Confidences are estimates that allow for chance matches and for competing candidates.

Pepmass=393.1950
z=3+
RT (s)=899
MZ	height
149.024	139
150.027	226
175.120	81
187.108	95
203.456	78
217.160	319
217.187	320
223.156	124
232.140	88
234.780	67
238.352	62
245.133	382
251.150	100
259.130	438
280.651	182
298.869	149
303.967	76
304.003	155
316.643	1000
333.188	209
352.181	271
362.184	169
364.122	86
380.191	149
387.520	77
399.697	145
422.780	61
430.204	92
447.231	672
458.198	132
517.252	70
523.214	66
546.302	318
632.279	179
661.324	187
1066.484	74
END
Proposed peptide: HIEHDVNTGR
Est. probability: 0.99
Could also be: none
Molecular formula: C48H76N18O17 | Calculated monoisotopic mass: 1176.5636 Da | Explained intensity: 58% | Backbone bonds with an ion: 8 of 9 | Species: Danio rerio | Observed mass: 1176.563 Da
Peak assignments:
316.64 → b5^2
447.23 → y4
259.13 → b4^2
546.30 → y5
333.19 → y3
661.32 → y6
632.28 → b5
362.18 → b3-18
380.19 → b3
399.70 → y7^2
223.16 → a2
251.15 → b2
430.20 → y4-17
232.14 → y2
175.12 → y1
387.52 → precursor-17^3
517.25 → b4

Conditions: Sample from Danio rerio. The sample: material: photoreceptor outer segments (retina); genotype: bbs1 knockout; time: adult, 5 months; extract: sucrose gradient enriched outer segments. Protein cleavage by trypsin. Instrument = Q Exactive HF; fragmentation = HCD.